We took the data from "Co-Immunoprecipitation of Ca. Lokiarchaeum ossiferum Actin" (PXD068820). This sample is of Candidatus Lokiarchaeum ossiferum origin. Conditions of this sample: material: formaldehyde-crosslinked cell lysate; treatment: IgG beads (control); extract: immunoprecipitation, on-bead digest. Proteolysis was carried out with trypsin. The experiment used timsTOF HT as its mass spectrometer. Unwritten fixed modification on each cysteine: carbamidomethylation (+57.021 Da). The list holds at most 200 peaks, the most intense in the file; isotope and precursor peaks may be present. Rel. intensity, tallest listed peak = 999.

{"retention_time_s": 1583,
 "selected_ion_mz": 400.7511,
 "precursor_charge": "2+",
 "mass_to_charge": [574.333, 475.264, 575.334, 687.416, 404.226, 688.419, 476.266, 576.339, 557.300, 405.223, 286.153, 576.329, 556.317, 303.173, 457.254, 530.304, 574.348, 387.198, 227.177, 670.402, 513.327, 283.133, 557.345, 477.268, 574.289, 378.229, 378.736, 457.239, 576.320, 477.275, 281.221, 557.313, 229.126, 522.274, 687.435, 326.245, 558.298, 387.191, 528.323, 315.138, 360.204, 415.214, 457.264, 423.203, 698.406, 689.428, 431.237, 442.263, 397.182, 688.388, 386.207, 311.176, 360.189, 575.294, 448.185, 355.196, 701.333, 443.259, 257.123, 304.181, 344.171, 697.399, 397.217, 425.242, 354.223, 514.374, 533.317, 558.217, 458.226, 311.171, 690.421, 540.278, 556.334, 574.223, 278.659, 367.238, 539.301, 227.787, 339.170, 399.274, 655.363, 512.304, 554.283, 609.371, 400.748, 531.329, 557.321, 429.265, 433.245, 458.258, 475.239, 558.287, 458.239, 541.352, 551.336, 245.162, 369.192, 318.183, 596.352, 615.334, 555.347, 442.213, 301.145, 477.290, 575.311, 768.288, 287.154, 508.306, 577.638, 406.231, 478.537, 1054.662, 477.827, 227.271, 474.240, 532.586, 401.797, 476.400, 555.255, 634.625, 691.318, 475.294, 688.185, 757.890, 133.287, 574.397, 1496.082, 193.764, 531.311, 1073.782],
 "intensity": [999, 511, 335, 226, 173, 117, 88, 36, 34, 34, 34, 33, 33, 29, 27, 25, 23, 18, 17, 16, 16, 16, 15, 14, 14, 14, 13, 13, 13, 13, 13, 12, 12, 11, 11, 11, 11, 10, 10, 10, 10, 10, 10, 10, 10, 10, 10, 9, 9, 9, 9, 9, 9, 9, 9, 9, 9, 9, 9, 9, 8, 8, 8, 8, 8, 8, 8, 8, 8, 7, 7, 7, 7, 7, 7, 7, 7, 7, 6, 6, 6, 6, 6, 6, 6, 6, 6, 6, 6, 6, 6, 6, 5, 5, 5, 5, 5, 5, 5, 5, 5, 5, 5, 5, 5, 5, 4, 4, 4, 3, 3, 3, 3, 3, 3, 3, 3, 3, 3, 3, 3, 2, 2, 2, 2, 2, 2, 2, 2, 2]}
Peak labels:
404.226,y4
475.264,y5
574.333,y6
687.416,y7
227.177,b2
326.245,b3
555.347,b6
286.153,y3-17
387.198,y4-17
457.254,y5-18
556.317,y6-18
557.300,y6-17
287.154,y3-17 isotope
476.266,y5 isotope
477.268,y5 2nd isotope
Candidate peptides:
1. LLVATGAR 0.99
Mods: none | Formula: C35H65N11O10 | Theoretical neutral mass: 799.4916 Da | Explained intensity: 61% | Backbone bonds with an ion: 5 of 7 | Protein: Ferredoxin--NADP reductase (NEF87_004805, A0ABY6HYA4) | Location: 228-235 | Protein's organism: Candidatus Lokiarchaeum | Measured neutral mass: 799.488 Da | Residues the ladder does not order: T5-G6, A7-R8